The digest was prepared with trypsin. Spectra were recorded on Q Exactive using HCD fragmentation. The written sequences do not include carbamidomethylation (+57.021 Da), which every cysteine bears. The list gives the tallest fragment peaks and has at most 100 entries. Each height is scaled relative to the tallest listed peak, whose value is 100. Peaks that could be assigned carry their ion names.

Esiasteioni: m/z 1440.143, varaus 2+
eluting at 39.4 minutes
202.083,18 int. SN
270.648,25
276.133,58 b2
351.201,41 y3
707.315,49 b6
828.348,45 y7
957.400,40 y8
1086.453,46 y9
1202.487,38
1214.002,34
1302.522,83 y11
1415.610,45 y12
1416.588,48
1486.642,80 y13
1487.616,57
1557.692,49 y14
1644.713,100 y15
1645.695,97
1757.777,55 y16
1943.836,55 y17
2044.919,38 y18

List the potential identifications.
FQMSNVQTWLSAALTDEETCTDGFK [99%]

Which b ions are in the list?
b2 and b6.

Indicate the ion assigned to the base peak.
The ion y15 accounts for m/z 1644.713: the last 15 residues (SAALTDEETCTDGFK), charge 1+.

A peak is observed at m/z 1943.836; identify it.
The ion y17 accounts for m/z 1943.836: the last 17 residues (WLSAALTDEETCTDGFK), charge 1+.

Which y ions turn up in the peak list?
y3, y7, y8, y9, y11, y12, y13, y14, y15, y16, y17 and y18.